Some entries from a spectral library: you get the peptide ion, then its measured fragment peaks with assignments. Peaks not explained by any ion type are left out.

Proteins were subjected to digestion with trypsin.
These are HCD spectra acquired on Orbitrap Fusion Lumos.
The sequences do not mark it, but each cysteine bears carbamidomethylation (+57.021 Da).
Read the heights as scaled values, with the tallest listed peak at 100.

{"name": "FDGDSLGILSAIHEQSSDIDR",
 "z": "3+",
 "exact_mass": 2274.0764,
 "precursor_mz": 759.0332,
 "peaks": [[120.081, 66, "imm F"], [175.120, 18, "y1"], [235.108, 25, "a2"], [263.103, 30, "b2"], [435.153, 19, "b4"], [543.746, 14, "y9++"], [679.323, 24, "y12++"], [735.865, 43, "y13++"], [783.400, 35, "y14-H2O++"], [792.406, 16, "y14++"], [820.917, 100, "y15++"], [877.460, 27, "y16++"], [920.976, 28, "y17++"], [949.425, 16, "y8"], [1006.999, 36, "y19++"], [1064.514, 22, "y20++"], [1086.484, 23, "y9"]]}
Confidence: near certain

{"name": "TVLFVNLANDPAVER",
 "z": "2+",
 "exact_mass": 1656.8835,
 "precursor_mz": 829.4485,
 "peaks": [[120.081, 28, "imm F"], [173.129, 51, "a2"], [175.120, 21, "y1"], [200.140, 7, "int. NL-CO"], [201.124, 60, "b2"], [228.135, 8, "int. NL"], [233.166, 24, "int. LF-CO"], [261.160, 22, "int. LF"], [304.163, 9, "y2"], [314.209, 48, "b3"], [361.189, 8, "int. FVN"], [433.283, 8, "a4"], [443.267, 9, "b4-H2O"], [461.278, 18, "b4"], [474.273, 7, "y4"], [571.322, 100, "y5"], [686.347, 8, "y6"], [800.393, 27, "y7"], [871.430, 57, "y8"], [984.513, 23, "y9"], [1098.556, 57, "y10"], [1197.624, 25, "y11"], [1344.694, 12, "y12"]]}
Confidence: near certain